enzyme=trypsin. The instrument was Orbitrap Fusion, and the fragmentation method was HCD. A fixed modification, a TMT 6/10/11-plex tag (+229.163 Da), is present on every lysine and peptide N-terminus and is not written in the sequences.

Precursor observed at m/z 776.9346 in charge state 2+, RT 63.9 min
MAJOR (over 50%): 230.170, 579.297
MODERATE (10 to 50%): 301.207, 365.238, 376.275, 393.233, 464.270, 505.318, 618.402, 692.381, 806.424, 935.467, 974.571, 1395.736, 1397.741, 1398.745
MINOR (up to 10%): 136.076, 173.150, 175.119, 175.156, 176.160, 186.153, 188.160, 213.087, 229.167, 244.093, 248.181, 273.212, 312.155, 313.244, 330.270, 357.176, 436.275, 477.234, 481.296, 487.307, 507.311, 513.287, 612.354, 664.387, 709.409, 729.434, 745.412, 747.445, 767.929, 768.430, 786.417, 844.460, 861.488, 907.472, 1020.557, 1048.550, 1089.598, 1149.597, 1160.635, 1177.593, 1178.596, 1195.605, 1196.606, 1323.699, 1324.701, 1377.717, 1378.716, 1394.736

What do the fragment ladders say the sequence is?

Taking the precursor at m/z 776.9346 with its charge of 2+, we get a neutral mass of 1551.855 Da.

y fragments, read from the C-terminus, starting with one water and one proton (19.018):
y1 376.275: +357.257 = K(+229.16)
y2 505.318: +129.043 = E
y3 618.402: +113.084 = L/I
y4 747.445: +129.043 = E
y5 861.488: +114.043 = N
y6 974.571: +113.083 = L/I
y7 1089.598: +115.027 = D
y8 1160.635: +71.037 = A
Remainder from the last y ion to MH+: 392.23 = Y with the terminal +229.16

b ions: N-terminus first, starting mass one proton (1.007):
b1 393.233: +392.226 = Y with the terminal +229.16
b2 464.270: +71.037 = A
b3 579.297: +115.027 = D
b4 692.381: +113.084 = L/I
b5 806.424: +114.043 = N
b6 935.467: +129.043 = E
b7 1048.550: +113.083 = L/I
b8 1177.593: +129.043 = E
End of the b ladder to MH+ - H2O: 357.26 = K(+229.16)

YADLNELEK is the matched peptide, and its calculated mass is 1551.855 Da. Note that the steps do not separate L from I.

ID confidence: 0.99
Ions assigned:
immonium Y 136.076
intact tag 230.170
NE internal 244.093
LNE internal 357.176
a1 365.238
y1 376.275
b1 393.233
a2 436.275
b2 464.270
y2-H2O 487.307
y2 505.318
b3 579.297
y3 618.402
a4 664.387
b4 692.381
y4-H2O 729.434
y4 747.445
precursor-H2O 2+ 767.929
b5 806.424
y5-NH3 844.460
y5 861.488
a6 907.472
b6 935.467
y6 974.571
a7 1020.557
b7 1048.550
y7 1089.598
a8 1149.597
y8 1160.635
b8 1177.593
b8 isotope 1178.596